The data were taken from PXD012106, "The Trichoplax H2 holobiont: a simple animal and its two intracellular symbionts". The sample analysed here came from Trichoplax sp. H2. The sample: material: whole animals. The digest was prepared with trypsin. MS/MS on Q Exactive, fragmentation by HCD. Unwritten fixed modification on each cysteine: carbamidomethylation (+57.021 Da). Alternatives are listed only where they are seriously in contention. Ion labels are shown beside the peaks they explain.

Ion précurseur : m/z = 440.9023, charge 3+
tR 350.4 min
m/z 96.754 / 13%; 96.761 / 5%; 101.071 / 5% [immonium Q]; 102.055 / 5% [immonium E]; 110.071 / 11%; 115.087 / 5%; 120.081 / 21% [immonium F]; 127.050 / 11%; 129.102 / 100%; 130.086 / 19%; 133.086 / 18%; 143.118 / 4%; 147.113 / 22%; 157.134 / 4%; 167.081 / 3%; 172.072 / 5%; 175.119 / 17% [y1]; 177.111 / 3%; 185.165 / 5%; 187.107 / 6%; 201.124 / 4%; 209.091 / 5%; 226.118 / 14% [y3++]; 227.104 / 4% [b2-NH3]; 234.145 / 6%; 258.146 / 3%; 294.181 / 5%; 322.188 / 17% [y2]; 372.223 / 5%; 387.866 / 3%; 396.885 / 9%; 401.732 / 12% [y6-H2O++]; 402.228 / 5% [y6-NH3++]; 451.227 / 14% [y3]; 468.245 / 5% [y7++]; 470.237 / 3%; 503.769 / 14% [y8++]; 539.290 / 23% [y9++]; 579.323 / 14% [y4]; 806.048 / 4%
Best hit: DKAADQLKEFR
How sure: 0.99
Monoisotopic mass: 1319.6834 Da; Precursor mass error: +1.3 ppm; Explained intensity: 38%; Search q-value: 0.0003; Protein: Catalase (TRIADDRAFT_63434, B3SC13); Position in protein: 7-17; Observed mass: 1319.685 Da; Stretches of unproven order: D1-K2, D5-L7